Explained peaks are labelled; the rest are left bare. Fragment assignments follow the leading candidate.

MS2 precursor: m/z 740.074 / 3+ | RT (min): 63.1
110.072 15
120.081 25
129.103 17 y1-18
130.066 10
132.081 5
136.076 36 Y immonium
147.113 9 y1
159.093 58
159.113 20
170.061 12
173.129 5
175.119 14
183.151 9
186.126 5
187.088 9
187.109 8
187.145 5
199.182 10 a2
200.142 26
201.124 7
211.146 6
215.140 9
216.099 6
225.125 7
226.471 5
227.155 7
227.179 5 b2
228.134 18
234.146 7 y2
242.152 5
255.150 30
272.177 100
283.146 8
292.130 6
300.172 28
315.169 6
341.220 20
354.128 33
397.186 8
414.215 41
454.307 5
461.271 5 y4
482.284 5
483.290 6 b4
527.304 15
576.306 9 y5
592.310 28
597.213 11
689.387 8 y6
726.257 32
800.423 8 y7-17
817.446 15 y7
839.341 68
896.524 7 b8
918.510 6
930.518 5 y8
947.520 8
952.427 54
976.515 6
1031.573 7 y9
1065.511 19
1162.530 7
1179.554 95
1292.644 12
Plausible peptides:
  LLQQVSQVYQTIQIDNISK (very likely, 90%)
PTMs: none
Chemical formula: C98H164N26O32
Intensity explained: 14%
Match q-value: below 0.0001
Residues the ladder does not order: V5-V8, Y9-Q10, N16-I17

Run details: Enzyme used for proteolysis: trypsin. Fragmented by HCD.